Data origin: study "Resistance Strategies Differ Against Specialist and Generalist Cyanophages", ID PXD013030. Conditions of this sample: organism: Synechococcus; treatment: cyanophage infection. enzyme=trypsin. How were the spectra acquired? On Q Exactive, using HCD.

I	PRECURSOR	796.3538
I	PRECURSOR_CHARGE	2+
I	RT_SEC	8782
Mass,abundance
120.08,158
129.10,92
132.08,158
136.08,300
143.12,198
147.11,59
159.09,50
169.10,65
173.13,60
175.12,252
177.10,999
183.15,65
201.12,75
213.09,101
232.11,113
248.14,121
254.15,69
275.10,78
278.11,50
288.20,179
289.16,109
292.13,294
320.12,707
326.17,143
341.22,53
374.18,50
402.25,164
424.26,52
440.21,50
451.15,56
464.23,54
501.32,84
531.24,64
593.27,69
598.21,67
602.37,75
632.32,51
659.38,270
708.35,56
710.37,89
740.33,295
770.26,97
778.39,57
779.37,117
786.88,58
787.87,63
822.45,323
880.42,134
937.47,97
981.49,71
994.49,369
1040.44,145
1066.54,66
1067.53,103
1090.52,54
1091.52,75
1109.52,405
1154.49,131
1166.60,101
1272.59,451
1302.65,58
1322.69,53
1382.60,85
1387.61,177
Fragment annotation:
m/z 177.10: a1+
m/z 320.12: b2+
m/z 1272.59: y11+
m/z 1109.52: y10+
m/z 994.49: y9+
m/z 822.45: y7+
m/z 136.08: imm(Y)
m/z 292.13: a2+
m/z 659.38: y6+
m/z 175.12: y1+
m/z 1387.61: y12+
m/z 402.25: y3+
m/z 120.08: imm(F)
m/z 289.16: y2+
m/z 770.26: b6+
m/z 937.47: y8+
m/z 501.32: y4+
m/z 201.12: internal TV
m/z 602.37: y5+
m/z 173.13: internal TV-CO
m/z 451.15: internal DYDG
Leading candidate: [Carbamidomethyl]-FDYDGDYGTVLNR
ID confidence: 85%
Runners-up: another sequence or form - 15%
Elemental formula: C70H98N18O25 | Monoisotopic mass: 1590.6951 Da | Bond coverage: 12 of 12 | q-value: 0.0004 | Precursor neutral mass: 1590.693 Da | Residues the ladder does not order: none